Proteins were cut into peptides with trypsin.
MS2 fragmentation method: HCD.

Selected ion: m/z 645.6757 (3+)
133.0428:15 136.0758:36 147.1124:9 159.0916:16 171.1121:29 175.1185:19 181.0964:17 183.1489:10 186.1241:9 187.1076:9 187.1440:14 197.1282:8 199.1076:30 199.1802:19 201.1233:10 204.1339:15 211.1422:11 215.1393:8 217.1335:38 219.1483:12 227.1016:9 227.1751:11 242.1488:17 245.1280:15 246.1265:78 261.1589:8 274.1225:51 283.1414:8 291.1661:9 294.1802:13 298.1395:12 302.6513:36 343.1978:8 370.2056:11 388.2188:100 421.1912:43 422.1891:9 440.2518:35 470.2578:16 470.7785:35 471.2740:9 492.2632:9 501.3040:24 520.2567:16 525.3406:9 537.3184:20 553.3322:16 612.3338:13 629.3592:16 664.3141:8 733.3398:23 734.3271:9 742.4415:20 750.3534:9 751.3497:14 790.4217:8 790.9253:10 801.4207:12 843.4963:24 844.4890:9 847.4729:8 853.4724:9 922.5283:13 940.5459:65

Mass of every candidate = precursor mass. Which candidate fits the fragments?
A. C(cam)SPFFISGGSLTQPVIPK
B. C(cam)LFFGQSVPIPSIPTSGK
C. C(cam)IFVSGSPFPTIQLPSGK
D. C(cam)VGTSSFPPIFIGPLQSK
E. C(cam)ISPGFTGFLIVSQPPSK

C fits best.

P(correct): 99%
Fragment ions: [(147.1124, "y1+"), (204.1339, "y2+"), (291.1661, "y3+"), (388.2188, "y4+"), (501.3040, "y5+"), (629.3592, "y6+"), (742.4415, "y7+"), (843.4963, "y8+"), (940.5459, "y9+"), (470.7785, "y9++"), (274.1225, "b2+"), (421.1912, "b3+"), (520.2567, "b4+"), (664.3141, "b6+"), (751.3497, "b7+"), (186.1241, "y2-H2O+"), (187.1076, "y2-NH3+"), (370.2056, "y4-H2O+"), (242.1488, "y5-H2O++"), (612.3338, "y6-NH3+"), (922.5283, "y9-H2O+"), (733.3398, "b7-H2O+"), (133.0428, "a1+"), (246.1265, "a2+"), (492.2632, "a4+"), (171.1121, "int PT-CO"), (181.0964, "int PT-H2O"), (183.1489, "int LP-CO"), (187.1440, "int TI-CO"), (197.1282, "int TI-H2O"), (199.1076, "int PT"), (211.1422, "int LP"), (215.1393, "int TI"), (217.1335, "int PF-CO"), (245.1280, "int PF"), (261.1589, "int IF"), (343.1978, "int TIQ"), (440.2518, "int PTIQ"), (553.3322, "int PTIQL")]